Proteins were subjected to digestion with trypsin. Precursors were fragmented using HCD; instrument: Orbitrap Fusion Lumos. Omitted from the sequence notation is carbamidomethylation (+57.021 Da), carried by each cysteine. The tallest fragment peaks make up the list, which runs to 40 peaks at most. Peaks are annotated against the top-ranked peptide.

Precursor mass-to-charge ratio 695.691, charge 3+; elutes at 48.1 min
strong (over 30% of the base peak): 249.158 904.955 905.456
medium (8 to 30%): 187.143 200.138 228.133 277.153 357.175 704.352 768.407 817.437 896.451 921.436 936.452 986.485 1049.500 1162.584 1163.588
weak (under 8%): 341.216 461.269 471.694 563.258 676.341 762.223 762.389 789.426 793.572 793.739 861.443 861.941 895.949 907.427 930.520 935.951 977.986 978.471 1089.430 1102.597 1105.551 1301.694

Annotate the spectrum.
461.269 → y4+
704.352 → y6+ +QD
817.437 → y7+ +L
930.520 → y8+ +L
1102.597 → y10+ +AT
1301.694 → y12+ +AQ
768.407 → y14++ +PH
861.443 → y16++ +GE
904.955 → y17++ +S
986.485 → y18++ +Y
277.153 → b2+ +LY
895.949 → y17-H2O++
249.158 → a2+
200.138 → internal-VQ-CO
228.133 → internal-VQ
357.175 → internal-LQD
861.941 → y16++ 13C
896.451 → y17-H2O++ 13C
905.456 → y17++ 13C

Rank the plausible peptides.
1. LYSGEPHAQATLLQDSVQK | firm, 99%